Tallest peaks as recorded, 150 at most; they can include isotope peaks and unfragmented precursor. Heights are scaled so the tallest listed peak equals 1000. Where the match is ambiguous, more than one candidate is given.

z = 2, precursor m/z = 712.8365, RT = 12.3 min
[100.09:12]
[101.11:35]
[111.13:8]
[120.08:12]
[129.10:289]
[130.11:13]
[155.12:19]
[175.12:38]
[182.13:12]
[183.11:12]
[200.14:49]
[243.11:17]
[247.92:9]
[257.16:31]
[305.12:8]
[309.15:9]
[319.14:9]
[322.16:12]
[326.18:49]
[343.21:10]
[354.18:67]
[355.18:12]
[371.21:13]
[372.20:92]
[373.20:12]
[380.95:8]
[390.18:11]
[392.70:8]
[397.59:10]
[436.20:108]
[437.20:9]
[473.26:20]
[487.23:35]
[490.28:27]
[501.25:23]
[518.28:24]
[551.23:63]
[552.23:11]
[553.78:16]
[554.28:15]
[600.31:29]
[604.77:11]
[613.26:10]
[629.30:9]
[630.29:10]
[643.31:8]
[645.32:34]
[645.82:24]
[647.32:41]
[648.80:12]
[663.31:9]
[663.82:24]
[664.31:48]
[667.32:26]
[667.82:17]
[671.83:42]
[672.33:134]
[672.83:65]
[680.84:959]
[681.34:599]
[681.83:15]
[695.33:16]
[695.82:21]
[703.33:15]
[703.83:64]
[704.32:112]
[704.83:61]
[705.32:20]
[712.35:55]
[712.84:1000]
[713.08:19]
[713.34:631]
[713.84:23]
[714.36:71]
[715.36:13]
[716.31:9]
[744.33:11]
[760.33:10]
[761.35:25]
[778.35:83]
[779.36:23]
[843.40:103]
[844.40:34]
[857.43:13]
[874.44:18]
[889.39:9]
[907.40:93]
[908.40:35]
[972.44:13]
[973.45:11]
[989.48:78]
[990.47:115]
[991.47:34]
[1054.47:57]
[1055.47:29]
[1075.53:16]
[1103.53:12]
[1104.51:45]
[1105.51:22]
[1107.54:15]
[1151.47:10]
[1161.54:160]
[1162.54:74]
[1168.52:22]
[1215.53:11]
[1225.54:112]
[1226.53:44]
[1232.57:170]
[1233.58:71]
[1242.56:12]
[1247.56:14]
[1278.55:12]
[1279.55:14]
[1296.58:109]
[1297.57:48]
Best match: KAGNFENLDNM(ox)R
Match probability: 0.99
Modified residues: oxidation on M11; Molecular formula: C58H93N19O21S; Calculated mass: 1423.6514 Da; Matched intensity: 84%; From protein: Trigger factor (tig, A0A4P6HLQ3); Measured neutral mass: 1423.658 Da; Order not fixed by the main ion series: none
Fragment assignments: a1 = 101.11; immonium F = 120.08; y1 = 175.12; b2-H2O = 182.13; b2-NH3 = 183.11; b2 = 200.14; int(AGN) = 243.11; b3 = 257.16; y2-NH3 = 305.12; int(GNF) = 319.14; y2 = 322.16; a4 = 343.21; b4-NH3 = 354.18; b4 = 371.21; y3-CH4SO = 372.20; y3-CH4SO M+1 = 373.20; int(AGNF) = 390.18; y3 = 436.20; y4-CH4SO = 487.23; a5 = 490.28; b5-NH3 = 501.25; b5 = 518.28; y4 = 551.23; y4 M+1 = 552.23; y5-CH4SO = 600.31; y10-NH3++ = 604.77; y10++ = 613.26; b6-H2O = 629.30; b6-NH3 = 630.29; b6 = 647.32; y11++ = 648.80; y5 = 664.31; precursor-CH4SO++ = 680.84; precursor-CH4SO++ M+1 = 681.34; precursor-CH4SO++ M+2 = 681.83; precursor-H2O++ = 703.83; precursor-NH3++ = 704.32; precursor-NH3++ M+1 = 704.83; precursor-NH3++ M+2 = 705.32; precursor++ = 712.84; precursor++ M+1 = 713.34; precursor++ M+2 = 713.84; y6-CH4SO = 714.36; y6-CH4SO M+1 = 715.36; b7-NH3 = 744.33; y6-H2O = 760.33; b7 = 761.35; y6 = 778.35; y6 M+1 = 779.36; y7-CH4SO = 843.40; y7-CH4SO M+1 = 844.40; b8-NH3 = 857.43; b8 = 874.44; y7-H2O = 889.39; y7 = 907.40; y7 M+1 = 908.40; b9-NH3 = 972.44; b9-NH3 M+1 = 973.45; b9 = 989.48; y8-CH4SO = 990.47; y8-CH4SO M+1 = 991.47; y8 = 1054.47; y8 M+1 = 1055.47; a10 = 1075.53; b10 = 1103.53; y9-CH4SO = 1104.51; y9-CH4SO M+1 = 1105.51; y9-NH3 = 1151.47; y10-CH4SO = 1161.54; y10-CH4SO M+1 = 1162.54; y9 = 1168.52; y10 = 1225.54; y11-CH4SO = 1232.57; y11-CH4SO M+1 = 1233.58; y11-H2O = 1278.55; y11-NH3 = 1279.55; y11 = 1296.58

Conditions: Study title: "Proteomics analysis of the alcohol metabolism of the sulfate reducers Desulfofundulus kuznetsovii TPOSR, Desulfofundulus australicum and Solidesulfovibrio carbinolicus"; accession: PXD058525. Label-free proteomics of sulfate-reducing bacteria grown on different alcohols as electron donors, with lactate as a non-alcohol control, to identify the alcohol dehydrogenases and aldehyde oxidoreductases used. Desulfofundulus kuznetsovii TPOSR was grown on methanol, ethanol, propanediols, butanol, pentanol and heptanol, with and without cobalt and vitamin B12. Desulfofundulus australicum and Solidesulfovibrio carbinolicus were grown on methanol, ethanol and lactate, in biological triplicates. Proteins were subjected to digestion with trypsin. Instrument: Orbitrap Exploris 480; fragmentation: HCD.